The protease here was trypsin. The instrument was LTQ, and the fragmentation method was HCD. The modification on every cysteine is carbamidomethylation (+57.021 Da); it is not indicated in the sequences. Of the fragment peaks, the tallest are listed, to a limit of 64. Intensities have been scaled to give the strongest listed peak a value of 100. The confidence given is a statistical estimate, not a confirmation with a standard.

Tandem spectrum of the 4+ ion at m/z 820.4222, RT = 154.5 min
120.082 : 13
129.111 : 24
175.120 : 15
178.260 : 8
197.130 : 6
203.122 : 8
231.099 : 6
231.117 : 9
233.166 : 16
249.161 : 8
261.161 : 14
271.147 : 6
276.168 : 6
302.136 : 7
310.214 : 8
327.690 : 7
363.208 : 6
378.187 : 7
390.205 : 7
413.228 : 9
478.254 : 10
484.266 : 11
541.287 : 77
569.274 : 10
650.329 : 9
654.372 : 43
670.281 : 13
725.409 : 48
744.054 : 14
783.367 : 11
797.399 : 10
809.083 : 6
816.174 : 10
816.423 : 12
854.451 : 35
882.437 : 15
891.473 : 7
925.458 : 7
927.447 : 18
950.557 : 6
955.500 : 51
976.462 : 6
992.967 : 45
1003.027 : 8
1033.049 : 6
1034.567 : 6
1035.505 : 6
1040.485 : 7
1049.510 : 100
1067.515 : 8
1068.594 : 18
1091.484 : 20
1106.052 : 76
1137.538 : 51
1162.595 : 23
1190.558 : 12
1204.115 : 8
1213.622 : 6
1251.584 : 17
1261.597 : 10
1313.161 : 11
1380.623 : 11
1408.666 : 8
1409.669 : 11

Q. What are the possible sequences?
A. SGESTHALVGGAFAAERPDMILLTEAIGAHTR
Probability correct: 99%

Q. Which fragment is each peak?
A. y1 = 175.12 | y2 = 276.17 | y3 = 413.23 | y4 = 484.27 | y5 = 541.29 | y5^2 = 271.15 | y6 = 654.37 | y6^2 = 327.69 | y7 = 725.41 | y7^2 = 363.21 | y8 = 854.45 | y9 = 955.50 | y9^2 = 478.25 | y10 = 1068.59 | y19^2 = 1033.05 | b7 = 670.28 | b8 = 783.37 | b9 = 882.44 | b12 = 1067.52 | b19^2 = 927.45 | b20^2 = 992.97 | b21^2 = 1049.51 | b22^2 = 1106.05 | b23^2 = 1162.60 | b24^3 = 809.08 | b26^2 = 1313.16 | b24-H2O^2 = 1204.12 | prec-NH3^4 = 816.17 | int. TE = 231.10 | int. TEA = 302.14 | immonium F = 120.08 | prec-NH3^4+i = 816.42

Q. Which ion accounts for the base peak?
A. m/z 1049.510 is b21^2: the first 21 residues (SGESTHALVGGAFAAERPDMI), charge 2+.